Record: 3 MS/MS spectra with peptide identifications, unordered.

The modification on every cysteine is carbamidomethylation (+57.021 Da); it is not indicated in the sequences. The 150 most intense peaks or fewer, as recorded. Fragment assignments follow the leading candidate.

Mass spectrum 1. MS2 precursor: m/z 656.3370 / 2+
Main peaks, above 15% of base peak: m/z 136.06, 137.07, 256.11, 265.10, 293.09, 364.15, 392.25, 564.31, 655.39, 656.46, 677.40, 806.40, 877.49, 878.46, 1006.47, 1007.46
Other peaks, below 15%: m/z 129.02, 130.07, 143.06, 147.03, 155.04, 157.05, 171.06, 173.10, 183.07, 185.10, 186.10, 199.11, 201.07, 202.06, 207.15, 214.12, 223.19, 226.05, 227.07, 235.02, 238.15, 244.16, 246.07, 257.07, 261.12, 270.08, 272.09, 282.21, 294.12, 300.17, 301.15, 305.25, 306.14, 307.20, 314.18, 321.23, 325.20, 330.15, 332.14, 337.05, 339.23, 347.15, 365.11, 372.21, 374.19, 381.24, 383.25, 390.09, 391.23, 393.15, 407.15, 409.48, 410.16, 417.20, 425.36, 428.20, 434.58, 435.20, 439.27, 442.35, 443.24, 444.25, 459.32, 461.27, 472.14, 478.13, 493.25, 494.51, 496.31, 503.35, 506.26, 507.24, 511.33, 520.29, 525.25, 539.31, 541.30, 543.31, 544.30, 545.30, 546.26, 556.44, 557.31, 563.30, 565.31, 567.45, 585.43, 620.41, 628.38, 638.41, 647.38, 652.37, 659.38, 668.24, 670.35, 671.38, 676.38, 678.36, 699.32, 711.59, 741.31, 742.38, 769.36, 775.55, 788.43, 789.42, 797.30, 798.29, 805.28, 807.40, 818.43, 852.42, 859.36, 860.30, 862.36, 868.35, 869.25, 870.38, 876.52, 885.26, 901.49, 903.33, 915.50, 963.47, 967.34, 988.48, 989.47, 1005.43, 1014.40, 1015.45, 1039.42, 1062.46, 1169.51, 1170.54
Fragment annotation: {"155.04": "y1", "321.23": "y2", "392.25": "y3", "507.24": "y4", "564.31": "y5", "677.40": "y6", "806.40": "y7", "877.49": "y8", "1006.47": "y9", "1169.51": "y10", "585.43": "y10²⁺", "143.06": "b2", "306.14": "b3", "435.20": "b4", "506.26": "b5", "805.28": "b8", "546.26": "y5-H2O", "659.38": "y6-H2O", "788.43": "y7-H2O", "988.48": "y9-H2O", "417.20": "b4-H2O", "407.15": "a4", "136.06": "Y immonium", "393.15": "y3 isotope", "565.31": "y5 isotope", "678.36": "y6 isotope", "807.40": "y7 isotope", "878.46": "y8 isotope", "1007.46": "y9 isotope", "1170.54": "y10 isotope"}
Peptide call: AAYEAELGDAR(+10)K(+8), 0.99
Calculated mass: 1310.6585 Da; Matched intensity: 42%; Source protein: Prelamin-A/C (LMNA, P02545); Position in protein: 79-90; Neutral mass: 1310.659 Da

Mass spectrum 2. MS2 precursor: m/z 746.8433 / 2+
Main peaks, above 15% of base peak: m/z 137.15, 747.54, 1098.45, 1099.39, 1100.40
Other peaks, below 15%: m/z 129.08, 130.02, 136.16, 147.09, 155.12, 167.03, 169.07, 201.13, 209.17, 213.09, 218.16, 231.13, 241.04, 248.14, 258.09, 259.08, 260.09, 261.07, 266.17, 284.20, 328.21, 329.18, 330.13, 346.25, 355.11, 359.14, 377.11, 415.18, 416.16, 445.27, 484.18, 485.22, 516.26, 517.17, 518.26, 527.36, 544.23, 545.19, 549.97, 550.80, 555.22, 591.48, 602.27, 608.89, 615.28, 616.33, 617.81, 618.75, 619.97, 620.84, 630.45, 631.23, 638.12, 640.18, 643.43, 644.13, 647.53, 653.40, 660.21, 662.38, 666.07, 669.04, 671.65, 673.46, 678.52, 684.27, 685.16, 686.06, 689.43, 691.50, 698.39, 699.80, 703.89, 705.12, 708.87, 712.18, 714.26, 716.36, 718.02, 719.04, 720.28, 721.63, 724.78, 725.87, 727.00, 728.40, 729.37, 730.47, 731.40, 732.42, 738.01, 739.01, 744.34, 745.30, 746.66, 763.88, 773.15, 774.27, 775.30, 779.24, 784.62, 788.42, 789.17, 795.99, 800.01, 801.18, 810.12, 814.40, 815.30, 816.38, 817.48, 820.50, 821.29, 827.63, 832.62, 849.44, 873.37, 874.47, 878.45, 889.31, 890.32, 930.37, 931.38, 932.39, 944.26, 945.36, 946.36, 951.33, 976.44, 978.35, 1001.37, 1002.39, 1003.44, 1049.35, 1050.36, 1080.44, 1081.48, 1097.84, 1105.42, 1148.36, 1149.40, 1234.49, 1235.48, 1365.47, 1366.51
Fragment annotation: {"155.12": "y1", "284.20": "y2", "415.18": "y3", "544.23": "y4", "615.28": "y5", "744.34": "y6", "873.37": "y7", "930.37": "y8", "1001.37": "y9", "1098.45": "y10", "1234.49": "y11", "617.81": "y11²⁺", "259.08": "b2", "878.45": "b8", "137.15": "y1-H2O", "266.17": "y2-H2O", "1080.44": "y10-H2O", "241.04": "b2-H2O", "377.11": "b3-H2O", "602.27": "b6-H2O", "731.40": "b7-H2O", "231.13": "a2", "738.01": "parent-H2O²⁺", "416.16": "y3 isotope", "732.42": "b7-H2O isotope", "1099.39": "y10 isotope", "1235.48": "y11 isotope"}
Peptide call: EEK(+8)PAGEEAEMEK(+8), 0.99
Calculated mass: 1491.6734 Da; Matched intensity: 41%; Source protein: CapZ-interacting protein (RCSD1, Q6JBY9); Position in protein: 301-313; Neutral mass: 1491.672 Da

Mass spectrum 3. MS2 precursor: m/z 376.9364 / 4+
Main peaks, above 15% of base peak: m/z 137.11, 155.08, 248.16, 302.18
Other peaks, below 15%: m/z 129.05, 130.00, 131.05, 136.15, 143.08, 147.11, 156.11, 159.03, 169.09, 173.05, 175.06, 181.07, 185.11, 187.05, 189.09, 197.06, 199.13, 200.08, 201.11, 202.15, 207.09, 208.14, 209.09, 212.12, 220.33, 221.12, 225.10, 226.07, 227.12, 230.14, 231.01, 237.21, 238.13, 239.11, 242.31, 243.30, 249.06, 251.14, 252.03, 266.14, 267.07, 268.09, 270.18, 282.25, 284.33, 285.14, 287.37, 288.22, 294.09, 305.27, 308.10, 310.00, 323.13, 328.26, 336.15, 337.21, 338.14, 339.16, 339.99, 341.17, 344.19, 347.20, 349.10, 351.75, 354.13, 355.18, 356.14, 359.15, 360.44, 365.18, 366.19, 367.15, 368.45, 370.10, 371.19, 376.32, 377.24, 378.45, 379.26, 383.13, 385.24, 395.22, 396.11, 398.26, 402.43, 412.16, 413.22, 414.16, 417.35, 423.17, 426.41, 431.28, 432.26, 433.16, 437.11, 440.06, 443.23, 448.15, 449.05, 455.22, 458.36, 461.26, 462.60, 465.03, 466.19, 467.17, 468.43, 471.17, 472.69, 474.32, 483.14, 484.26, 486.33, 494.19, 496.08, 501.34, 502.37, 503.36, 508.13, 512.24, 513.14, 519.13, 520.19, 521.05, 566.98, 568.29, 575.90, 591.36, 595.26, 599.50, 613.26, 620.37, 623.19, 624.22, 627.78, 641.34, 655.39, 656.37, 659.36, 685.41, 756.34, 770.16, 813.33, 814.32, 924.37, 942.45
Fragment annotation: {"155.08": "y1", "302.18": "y2", "431.28": "y3", "568.29": "y4", "655.39": "y5", "756.34": "y6", "942.45": "y8", "201.11": "b2", "337.21": "b3", "466.19": "b4", "359.15": "b10³⁺", "137.11": "y1-H2O", "413.22": "y3-H2O", "173.05": "a2", "338.14": "b6-NH3²⁺ or b6-H2O²⁺", "467.17": "b4 isotope", "656.37": "y5 isotope"}
Peptide call: AEK(+8)EPEGTSHEFK(+8), 0.99
Calculated mass: 1503.7176 Da; Matched intensity: 28%; Source protein: Metal-response element-binding transcription factor 2 (MTF2, Q9Y483); Position in protein: 361-373; Neutral mass: 1503.716 Da

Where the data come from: The sample was sourced from Homo sapiens. The instrument was Orbitrap Fusion. Low-resolution MS/MS; allow 0.5 m/z on fragment masses.